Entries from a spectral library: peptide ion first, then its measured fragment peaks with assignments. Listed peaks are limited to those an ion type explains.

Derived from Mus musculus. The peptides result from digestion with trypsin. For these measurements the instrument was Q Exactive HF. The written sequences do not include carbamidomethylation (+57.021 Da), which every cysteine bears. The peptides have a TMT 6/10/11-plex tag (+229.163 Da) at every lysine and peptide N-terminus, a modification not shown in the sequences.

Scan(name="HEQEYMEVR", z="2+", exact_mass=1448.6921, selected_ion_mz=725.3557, ms2=[(102.055, 5, "Imm-E"), (104.053, 6, "Imm-M"), (110.072, 23, "Imm-H"), (112.087, 6, "Imm-R-NH3"), (136.076, 22, "Imm-Y"), (158.093, 18, "y1-NH3"), (175.119, 58, "y1"), (230.170, 100, "intact tag"), (240.098, 8, "internal EQ-H2O"), (257.162, 11, "y2-NH3"), (258.109, 7, "internal EQ"), (261.091, 6, "internal ME"), (274.188, 53, "y2"), (339.235, 12, "a1"), (367.230, 24, "b1"), (369.141, 6, "internal EQE-H2O"), (377.190, 23, "b4^2"), (387.152, 4, "internal EQE"), (421.173, 4, "internal QEY"), (424.153, 5, "internal EYM"), (458.722, 8, "b5^2"), (468.279, 6, "a2"), (496.272, 15, "b2"), (624.330, 12, "b3"), (697.337, 12, "y5"), (753.373, 27, "b4"), (888.443, 6, "a5"), (916.438, 14, "b5"), (937.412, 3, "y7-NH3"), (954.437, 8, "y7"), (1047.482, 6, "b6"), (1083.482, 7, "y8"), (1176.519, 4, "b7"), (1177.528, 5, "b7 13C")])
Match probability: 0.99